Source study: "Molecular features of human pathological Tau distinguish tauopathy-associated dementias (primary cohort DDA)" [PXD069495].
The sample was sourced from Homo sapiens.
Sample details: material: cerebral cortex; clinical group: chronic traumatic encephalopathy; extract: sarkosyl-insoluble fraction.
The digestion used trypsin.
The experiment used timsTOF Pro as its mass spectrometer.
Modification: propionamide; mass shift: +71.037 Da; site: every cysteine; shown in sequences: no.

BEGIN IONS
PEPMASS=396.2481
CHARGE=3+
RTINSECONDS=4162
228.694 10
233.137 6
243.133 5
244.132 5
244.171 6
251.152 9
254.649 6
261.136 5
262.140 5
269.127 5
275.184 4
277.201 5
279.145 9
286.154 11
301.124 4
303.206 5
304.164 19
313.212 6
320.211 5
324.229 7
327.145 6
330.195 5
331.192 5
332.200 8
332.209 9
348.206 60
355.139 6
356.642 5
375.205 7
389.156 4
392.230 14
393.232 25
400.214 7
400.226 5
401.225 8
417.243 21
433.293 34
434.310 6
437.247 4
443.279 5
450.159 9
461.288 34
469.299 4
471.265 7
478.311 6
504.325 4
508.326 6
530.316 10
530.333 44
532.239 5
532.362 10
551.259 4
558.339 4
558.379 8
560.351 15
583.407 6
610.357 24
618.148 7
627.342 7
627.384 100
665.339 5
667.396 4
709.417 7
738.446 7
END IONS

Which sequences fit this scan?
PLHLVPLIER
Probability: 99%

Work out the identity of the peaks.
304.164 -> y2; 417.243 -> y3; 530.333 -> y4; 627.384 -> y5; 348.206 -> b3; 461.288 -> b4; 560.351 -> b5; 286.154 -> y2-H2O; 400.214 -> y3-NH3; 610.357 -> y5-NH3; 709.417 -> y6-NH3; 330.195 -> b3-H2O; 443.279 -> b4-H2O; 433.293 -> b8-H2O^2+; 320.211 -> a3; 532.362 -> a5; 243.133 -> IE internal; 251.152 -> LH internal; 324.229 -> PLI internal

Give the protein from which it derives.
Cytoplasmic FMR1-interacting protein 1 (CYFIP1, Q7L576), residues 1056 to 1065; number of other genes with the same peptide: 1.

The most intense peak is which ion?
m/z 627.384 = y5; the last 5 residues (PLIER), charge 1+.

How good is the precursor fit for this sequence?
The calculated m/z is 396.2484, so the error is -0.8 ppm.